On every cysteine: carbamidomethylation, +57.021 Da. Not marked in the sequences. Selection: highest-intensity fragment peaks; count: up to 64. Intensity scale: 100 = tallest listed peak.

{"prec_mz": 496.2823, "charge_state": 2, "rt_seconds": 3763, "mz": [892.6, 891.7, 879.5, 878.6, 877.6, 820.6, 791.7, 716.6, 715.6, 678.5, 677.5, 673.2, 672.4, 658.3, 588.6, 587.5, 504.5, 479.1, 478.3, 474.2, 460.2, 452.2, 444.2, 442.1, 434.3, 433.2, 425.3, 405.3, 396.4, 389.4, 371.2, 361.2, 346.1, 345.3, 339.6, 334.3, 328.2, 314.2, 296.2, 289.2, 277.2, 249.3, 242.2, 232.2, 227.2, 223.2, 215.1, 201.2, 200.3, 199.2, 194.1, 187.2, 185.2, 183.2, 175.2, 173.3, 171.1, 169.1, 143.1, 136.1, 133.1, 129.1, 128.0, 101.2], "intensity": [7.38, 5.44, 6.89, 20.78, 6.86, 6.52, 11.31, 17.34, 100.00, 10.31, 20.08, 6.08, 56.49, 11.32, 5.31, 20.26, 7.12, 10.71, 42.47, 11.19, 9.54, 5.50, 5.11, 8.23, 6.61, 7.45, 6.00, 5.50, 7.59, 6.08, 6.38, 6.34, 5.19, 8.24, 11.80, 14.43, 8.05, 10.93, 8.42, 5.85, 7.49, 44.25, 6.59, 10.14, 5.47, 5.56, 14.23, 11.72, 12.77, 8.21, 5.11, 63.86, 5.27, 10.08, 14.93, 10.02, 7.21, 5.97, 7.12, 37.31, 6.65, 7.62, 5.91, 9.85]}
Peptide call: LYGALLEGR
Match probability: 99%
Modified residues: none | Elemental formula: C45H74N12O13 | Calculated mass: 990.5498 Da | Precursor error: +0.2 ppm | Bonds covered: 8 of 8 | Protein: GTPase Era (era, Q9RWM0) | Protein positions: 147-155
Ion assignments: 136.1 is imm(Y), 175.2 is y1, 215.1 is y2-NH3, 232.2 is y2, 249.3 is a2, 277.2 is b2, 334.3 is b3, 361.2 is y3, 405.3 is b4, 474.2 is y4, 587.5 is y5, 588.6 is y5 M+1, 658.3 is y6, 715.6 is y7, 716.6 is y7 M+1, 878.6 is y8, 879.5 is y8 M+1

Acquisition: The protease used was trypsin. Ion dissociation was performed by HCD. MS2 resolution: low (0.5 m/z tolerance).